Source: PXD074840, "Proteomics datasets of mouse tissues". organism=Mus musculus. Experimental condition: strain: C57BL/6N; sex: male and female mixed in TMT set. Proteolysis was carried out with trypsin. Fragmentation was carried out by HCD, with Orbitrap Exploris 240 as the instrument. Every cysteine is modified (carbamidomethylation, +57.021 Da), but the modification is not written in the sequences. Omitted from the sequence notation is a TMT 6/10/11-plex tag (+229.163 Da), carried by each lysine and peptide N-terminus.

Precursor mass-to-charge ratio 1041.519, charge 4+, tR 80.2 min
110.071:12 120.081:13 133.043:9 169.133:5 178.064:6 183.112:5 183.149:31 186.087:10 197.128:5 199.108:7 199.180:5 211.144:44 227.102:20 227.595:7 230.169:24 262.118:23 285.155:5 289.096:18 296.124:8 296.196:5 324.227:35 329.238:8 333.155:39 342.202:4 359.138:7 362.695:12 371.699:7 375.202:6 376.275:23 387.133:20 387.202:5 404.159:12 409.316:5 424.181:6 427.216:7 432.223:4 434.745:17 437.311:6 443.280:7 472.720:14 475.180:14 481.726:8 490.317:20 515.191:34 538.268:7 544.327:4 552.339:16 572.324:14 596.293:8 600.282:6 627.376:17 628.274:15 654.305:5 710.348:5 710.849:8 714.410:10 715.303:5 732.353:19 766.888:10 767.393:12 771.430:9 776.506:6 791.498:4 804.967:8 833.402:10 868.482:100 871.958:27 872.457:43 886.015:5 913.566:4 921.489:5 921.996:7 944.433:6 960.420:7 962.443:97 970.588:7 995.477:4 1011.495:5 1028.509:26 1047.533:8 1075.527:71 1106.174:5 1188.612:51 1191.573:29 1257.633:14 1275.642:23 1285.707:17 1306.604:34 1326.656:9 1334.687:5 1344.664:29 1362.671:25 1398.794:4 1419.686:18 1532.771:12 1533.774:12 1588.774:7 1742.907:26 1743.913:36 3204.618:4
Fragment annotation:
376.275: y1+ +K
490.317: y2+ +N
627.376: y3+ +H
714.410: y4+ +S
771.430: y5+ +G
868.482: y6+ +P
434.745: y6++
1028.509: y7+ +C
1191.573: y8+ +Y
596.293: y8++
1306.604: y9+ +D
1419.686: y10+ +I
710.348: y10++
1532.771: y11+ +L
766.888: y11++
1742.907: y13+ +PI
871.958: y13++
921.489: y14++ +V
329.238: b1+ +V
443.280: b2+ +N
572.324: b3+ +E
732.353: b4+ +C
833.402: b5+ +T
962.443: b6+ +E
1075.527: b7+ +I
1188.612: b8+ +L
1275.642: b9+ +S
1362.671: b10+ +S
1588.774: b12+ +PE
1011.495: y7-NH3+
944.433: b6-H2O+
1257.633: b9-H2O+
1344.664: b10-H2O+
544.327: a3+
1047.533: a7+
1334.687: a10+
169.133: int(VP-CO)
183.149: int(PI-CO)
186.087: int(NA)
197.128: int(VP)
199.108: int(PE-CO)
211.144: int(PI)
227.102: int(PE)
262.118: int(FN)
285.155: int(NAV)
289.096: int(CQ)
324.227: int(PIL)
333.155: int(FNA)
342.202: int(LID)
375.202: int(IFN)
387.133: int(PEC)
432.223: int(FNAV)
437.311: int(PILI)
515.191: int(PECQ)
552.339: int(PILID)
628.274: int(PECQI)
110.071: immonium H
120.081: immonium F
133.043: immonium C(cam)
230.169: tag ion
710.849: y10++ isotope
767.393: y11++ isotope
872.457: y13++ isotope
921.996: y14++ isotope
1533.774: y11+ isotope
1743.913: y13+ isotope
Putative peptide: VNECTEILSSPECQIFNAVPILIDYCPGSHNK (0.99)
Chemical formula: C176[13C]8H290N44[15N]2O57S3
Calculated mass: 4162.0579 Da
Matched intensity: 84%
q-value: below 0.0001
Source protein: Cytochrome P450, family 2, subfamily c, polypeptide 68 (Cyp2c68, K7N6C2)